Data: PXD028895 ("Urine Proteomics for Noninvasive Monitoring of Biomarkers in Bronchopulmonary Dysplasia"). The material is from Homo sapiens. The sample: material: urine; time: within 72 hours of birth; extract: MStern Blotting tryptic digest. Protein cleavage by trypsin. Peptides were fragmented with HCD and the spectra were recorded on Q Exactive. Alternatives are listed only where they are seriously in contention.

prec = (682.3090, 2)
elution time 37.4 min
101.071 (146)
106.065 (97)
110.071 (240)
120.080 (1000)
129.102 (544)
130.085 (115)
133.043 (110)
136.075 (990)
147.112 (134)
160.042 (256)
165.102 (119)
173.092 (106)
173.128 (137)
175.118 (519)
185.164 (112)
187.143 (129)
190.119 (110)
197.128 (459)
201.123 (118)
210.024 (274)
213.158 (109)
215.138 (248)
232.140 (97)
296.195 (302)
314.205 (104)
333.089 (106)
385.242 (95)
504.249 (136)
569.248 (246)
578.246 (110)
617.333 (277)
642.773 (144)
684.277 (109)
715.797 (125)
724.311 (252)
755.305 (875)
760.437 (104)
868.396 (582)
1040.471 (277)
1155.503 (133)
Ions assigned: y1 175.118, y4 569.248, y5 684.277, y6 755.305, y7 868.396, immonium Q 101.071, immonium F 120.080, immonium C(cam) 133.043, immonium Y 136.075
Sequence: YGFQIADC[Carbamidomethyl]AYR 99%
Mass error: +0.6 ppm
Bond coverage: 5 of 10
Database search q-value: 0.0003
Protein's organism: Homo sapiens
Precursor neutral mass: 1362.603 Da